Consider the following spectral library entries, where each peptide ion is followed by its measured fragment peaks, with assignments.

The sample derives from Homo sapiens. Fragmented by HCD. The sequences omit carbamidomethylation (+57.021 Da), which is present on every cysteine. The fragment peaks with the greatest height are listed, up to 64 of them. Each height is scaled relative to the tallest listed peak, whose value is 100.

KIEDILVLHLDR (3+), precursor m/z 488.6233
110.072,29 H immonium
120.081,10
129.102,69
136.076,3
157.133,22
175.119,39 y1+
185.128,8
185.165,3
197.165,14
201.124,8 int(DI-CO)
215.139,6 int(IE-CO)
223.155,6 int(LH-CO)
229.119,7 int(DI)
243.133,6 int(IE)
245.077,15 int(ED)
251.150,11 int(LH)
255.145,3
270.648,41 y4++
272.171,16
290.146,13 y2+
313.188,5
327.191,18 y5++
342.201,6 int(DIL)
358.160,36 int(IED)
385.255,7
387.210,14
403.230,44 y3+
433.269,12 y7++
443.250,6
453.234,8
469.230,8 b4-NH3+
471.244,17 int(IEDI)
477.240,11
482.949,20 parent-NH3+++
483.618,9
486.255,12 b4+
516.296,18
523.261,3 y4-NH3+
540.289,100 y4+
547.324,5 y9++
570.311,9
571.337,6
582.317,7 b5-NH3+
599.339,24 b5+
602.837,8 y10-H2O++
611.844,20 y10++
653.373,88 y5+
663.365,27
668.385,10 y11++
684.425,6 a6+
695.399,8 b6-NH3+
712.422,29 b6+
752.441,62 y6+
774.403,7
777.436,3
783.495,3 a7+
791.423,25
794.466,3 b7-NH3+
811.492,17 b7+
865.522,32 y7+
924.570,3 b8+
978.609,6 y8+
1093.638,14 y9+
1222.683,3 y10+
Probability correct: 0.99

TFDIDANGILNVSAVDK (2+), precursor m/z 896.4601
120.081,9 F immonium
129.102,7 y1-H2O+
147.113,7 y1+
159.092,13
175.119,5
201.124,20 int(DI-CO)
221.128,85 a2+
228.134,7 int(LN)
229.118,11 int(DI)
249.123,31 b2+
260.104,6
262.140,28 y2+
263.103,13 int(FD)
285.156,5 int(NGI)
302.112,6
311.172,5
330.129,6
344.144,8 int(DID)
346.088,10
346.140,7 b3-H2O+
348.193,4
354.179,5
358.138,5 int(DANG)
361.208,14 y3+
364.150,100 b3+
373.173,5 int(SAVD)
391.198,9
400.115,6
415.183,4 int(DIDA)
417.162,4
426.200,4
432.244,15 y4+
443.225,6
445.156,11
449.239,8
454.196,4
467.264,5
471.220,6
489.211,5
515.139,12
519.277,41 y5+
532.170,16
532.208,4
592.266,5 b5+
603.240,7
618.346,15 y6+
631.235,6
732.387,24 y7+
797.421,5
817.345,5
834.364,6 b8+
845.473,33 y8+
853.417,19
879.398,11
958.554,7 y9+
1015.579,22 y10+
1016.596,5
1129.622,15 y11+
1130.643,5
1200.660,9 y12+
1298.658,7 y13-NH3+
1315.688,17 y13+
1316.709,5
1543.789,6 y15+
Probability correct: 0.99

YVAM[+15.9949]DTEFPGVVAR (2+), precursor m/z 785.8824
110.072,2
120.081,4 F immonium
129.102,6
136.075,48 Y immonium
138.055,21
147.113,4
155.081,8 int(PG)
171.113,2 int(VA)
175.119,14 y1+
199.071,2 int(DT-H2O)
202.053,11
217.082,2 int(DT)
219.079,10 int(AM[+15.9949])
235.144,58 a2+
246.155,12 y2+
254.149,4 int(PGV)
260.195,3
263.068,9 int(M[+15.9949]D)
263.138,34 b2+
270.108,5
294.148,8
300.155,8
334.107,15 int(AM[+15.9949]D)
334.175,18 b3+
345.223,15 y3+
364.117,4 int(M[+15.9949]DT)
373.279,4
380.145,6
413.238,9
417.143,4
427.253,2
435.153,4 int(AM[+15.9949]DT)
481.213,2 b4+
486.364,4
493.225,4
498.328,3
501.314,8 y5+
506.296,4
526.323,9
546.187,4
564.197,4
570.296,4
581.342,4 y6-NH3+
596.235,2 b5+
598.366,100 y6+
610.301,2
613.810,2
622.818,10
647.270,4
711.260,4
722.372,30
745.435,56 y7+
767.502,4
874.475,31 y8+
957.511,4 y9-H2O+
975.525,40 y9+
987.515,4
1072.534,6 y10-H2O+
1086.573,3
1090.551,56 y10+
1173.591,13 y11-CH4SO+
1237.581,12 y11+
1244.625,25 y12-CH4SO+
1308.625,16 y12+
Probability correct: 0.99

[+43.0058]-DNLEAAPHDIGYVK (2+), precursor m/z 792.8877
129.102,15 y1-H2O+
130.086,10 y1-NH3+
136.076,15 Y immonium
147.113,25 y1+
159.040,20 b1+
200.139,11 int(NL-CO)
207.124,7 int(PH-CO)
212.067,10
228.134,7 int(NL)
229.118,7 int(DI)
230.077,33
235.119,16 int(PH)
242.150,14
243.134,12 int(LE)
246.181,15 y2+
255.073,16 b2-H2O+
256.056,9 b2-NH3+
258.145,7
272.124,13 int(EAA)
273.083,100 b2+
276.156,9
294.181,8
298.140,8
314.172,9 int(LEA)
323.137,8
341.146,17
343.161,7
350.146,29 int(PHD)
357.178,7 int(NLE)
358.173,39 a3+
369.140,10 b3-NH3+
376.188,7
386.167,61 b3+
401.167,16
416.222,7 y7++
421.183,7 int(APHD)
463.230,12 int(PHDI)
464.748,15 y8++
466.267,20 y4+
492.220,7
498.184,16 b4-NH3+
515.209,42 b4+
520.251,8 int(PHDIG)
552.265,12
579.351,30 y5+
586.255,8
621.265,9
683.316,26 int(PHDIGY)
694.377,20 y6+
734.347,10
749.392,8
750.406,13
775.373,9
776.381,14
782.382,16
831.439,14 y7+
924.465,7
928.490,87 y8+
954.437,8
999.528,25 y9+
1070.564,29 y10+
1181.600,8 y11-H2O+
1199.609,22 y11+
1255.610,7
Probability correct: 0.99

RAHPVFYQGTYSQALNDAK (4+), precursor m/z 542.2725
101.071,14 Q immonium
105.066,5
110.071,8 H immonium
115.050,5
119.049,6
120.080,17 F immonium
129.102,11 y1-H2O+
136.075,100 Y immonium
147.112,6 y1+
157.060,6
169.133,5
173.128,8
185.055,6
185.127,5 int(AL)
185.164,4
202.082,9
216.097,6 int(SQ)
218.149,13 y2+
223.107,5
237.122,7
238.117,7
249.159,15
267.167,17
269.123,4
277.154,7
281.165,10 b5++
283.143,4
292.128,5 int(YQ)
333.177,5 y3+
354.699,13 b6++
365.203,24 b3+
371.196,6 y7-H2O++
422.235,4
436.231,8 b7++
444.744,7
447.218,13 y4+
489.892,4
500.260,11 b8++
528.769,15 b9++
535.284,7
553.553,7
554.557,9
554.891,10
560.301,16 y5+
561.322,15 b5+
562.333,5
570.289,18 b10-H2O++
573.564,8
579.295,8 b10++
602.575,20
631.338,29 y6+
634.911,6
635.237,6
674.365,4
708.391,14 b6+
742.371,8 y7-NH3+
759.397,7 y7+
761.405,5
804.396,7
805.401,12
808.424,4
846.426,15 y8+
871.452,11 b7+
1009.492,4 y9+
Probability correct: 0.99

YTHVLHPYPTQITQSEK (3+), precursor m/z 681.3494
129.102,13 y1-H2O+
136.076,48 Y immonium
147.113,10 y1+
171.113,8 int(PT-CO)
192.102,27
199.108,11 int(PT)
209.140,11 int(HV-CO)
230.114,9 int(TQ)
233.128,70 int(PY-CO)
237.123,27 a2+
237.134,11 int(HV)
251.150,16 int(LH)
261.123,10 int(PY)
265.118,9 b2+
276.155,8 y2+
287.135,13
321.121,8
327.165,29 int(PTQ)
332.208,12
338.183,9 int(THV)
350.219,22 int(HVL)
358.152,12
360.204,37
362.202,11
363.187,23 y3+
366.157,7
376.199,19 b6++
378.182,11
378.213,20
384.167,9 b3-H2O+
398.181,9 int(HPY)
402.178,35 b3+
410.728,9
424.725,16 b7++
440.250,11 int(PTQI)
459.283,14
473.250,10 a4+
487.278,22 int(HVLH)
491.245,20 y4+
492.258,35
501.246,30 b4+
506.258,9 b8++
516.272,26 y9++
582.342,8
592.294,44 y5+
614.330,37 b5+
616.326,10
656.274,10
705.378,22 y6+
723.393,24 a6+
747.399,11
751.389,48 b6+
816.418,12
826.378,9
833.437,20 y7+
913.404,16
934.482,24 y8+
983.519,8
1011.517,11
1013.529,15 y9-H2O+
1031.538,100 y9+
1076.483,14
1194.625,8
1291.654,19 y11+
Probability correct: 0.99